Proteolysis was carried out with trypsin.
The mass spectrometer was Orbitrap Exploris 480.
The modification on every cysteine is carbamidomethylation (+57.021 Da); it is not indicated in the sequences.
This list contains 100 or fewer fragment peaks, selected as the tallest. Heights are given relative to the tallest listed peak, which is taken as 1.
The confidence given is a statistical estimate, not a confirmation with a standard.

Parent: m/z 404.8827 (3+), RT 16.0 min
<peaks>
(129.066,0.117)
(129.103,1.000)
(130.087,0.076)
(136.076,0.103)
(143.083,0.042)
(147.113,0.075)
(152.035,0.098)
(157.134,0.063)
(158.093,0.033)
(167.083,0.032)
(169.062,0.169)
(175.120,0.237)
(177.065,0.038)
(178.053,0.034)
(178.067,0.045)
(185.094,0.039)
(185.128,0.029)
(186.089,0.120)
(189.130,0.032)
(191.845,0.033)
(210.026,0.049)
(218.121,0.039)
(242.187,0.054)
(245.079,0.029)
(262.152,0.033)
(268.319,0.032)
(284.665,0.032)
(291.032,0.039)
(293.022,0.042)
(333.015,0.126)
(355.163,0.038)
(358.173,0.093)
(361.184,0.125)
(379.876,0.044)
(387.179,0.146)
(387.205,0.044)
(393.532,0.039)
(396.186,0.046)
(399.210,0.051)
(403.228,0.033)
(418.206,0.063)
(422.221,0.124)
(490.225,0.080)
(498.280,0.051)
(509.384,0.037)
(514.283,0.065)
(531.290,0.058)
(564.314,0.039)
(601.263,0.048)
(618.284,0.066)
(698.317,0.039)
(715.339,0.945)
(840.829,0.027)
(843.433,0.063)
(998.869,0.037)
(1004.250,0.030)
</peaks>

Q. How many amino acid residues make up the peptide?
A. Length: 11 residues.

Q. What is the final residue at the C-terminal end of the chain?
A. That is arginine (R).

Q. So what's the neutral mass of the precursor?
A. 1211.626 Da, the result of (m/z minus 1.00728) times 3.

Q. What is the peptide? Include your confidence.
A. GQALKPQEGER (prob. 0.99)

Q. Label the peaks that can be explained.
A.
157.134 internal AL-28
158.093 a2
169.062 b2-17
175.120 y1
185.128 internal AL
186.089 b2
242.187 internal LK
355.163 internal PQE
358.173 y6^2+
361.184 y3
399.210 parent-17^3+
422.221 y7^2+
490.225 y4
514.283 y9^2+
601.263 y5-17
618.284 y5
698.317 y6-17
715.339 y6
843.433 y7

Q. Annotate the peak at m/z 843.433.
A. It is y7 at m/z 843.433: the last 7 residues (KPQEGER), charge 1+.

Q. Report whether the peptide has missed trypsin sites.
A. No missed sites.

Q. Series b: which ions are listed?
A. b2.

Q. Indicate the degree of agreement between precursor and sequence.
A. theoretical_mz=404.8826; error=+0.3 ppm.